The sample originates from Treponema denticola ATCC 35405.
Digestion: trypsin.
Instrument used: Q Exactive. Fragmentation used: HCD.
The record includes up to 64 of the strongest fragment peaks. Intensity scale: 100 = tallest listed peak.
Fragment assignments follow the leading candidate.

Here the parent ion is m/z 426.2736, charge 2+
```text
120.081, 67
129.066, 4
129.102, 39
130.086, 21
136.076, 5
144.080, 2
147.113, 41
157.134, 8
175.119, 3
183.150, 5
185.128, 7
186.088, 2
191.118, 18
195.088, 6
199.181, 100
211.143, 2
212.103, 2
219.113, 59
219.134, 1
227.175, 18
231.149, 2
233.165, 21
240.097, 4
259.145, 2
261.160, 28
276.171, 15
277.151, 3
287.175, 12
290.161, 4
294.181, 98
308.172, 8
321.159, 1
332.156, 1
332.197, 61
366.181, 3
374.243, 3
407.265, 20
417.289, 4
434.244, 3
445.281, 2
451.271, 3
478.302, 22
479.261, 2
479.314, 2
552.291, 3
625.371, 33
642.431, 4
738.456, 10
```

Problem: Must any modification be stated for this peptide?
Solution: Nope.

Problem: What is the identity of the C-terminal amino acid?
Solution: Lysine, K.

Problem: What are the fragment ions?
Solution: 147.113 y1 +K, 294.181 y2 +F, 407.265 y3 +I, 478.302 y4 +A, 625.371 y5 +F, 738.456 y6 +L, 227.175 b2 +LL, 374.243 b3 +F, 445.281 b4 +A, 129.102 y1-H2O, 130.086 y1-NH3, 276.171 y2-H2O, 277.151 y2-NH3, 199.181 a2, 417.289 a4, 157.134 AI-CO internal, 185.128 AI internal, 191.118 FA-CO internal, 219.113 FA internal, 233.165 LF-CO internal, 261.160 LF internal, 332.197 LFA internal, 120.081 imm(F)

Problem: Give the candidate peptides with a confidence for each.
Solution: LLFAIFK
Estimated probability: 99%

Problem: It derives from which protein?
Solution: Acyltransferase family protein (TDE_1989, Q73L76), residues 47 to 53.

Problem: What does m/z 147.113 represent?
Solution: That's y1 at m/z 147.113, in other words the last residue (K), charge 1+.

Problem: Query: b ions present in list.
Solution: b2, b3 and b4.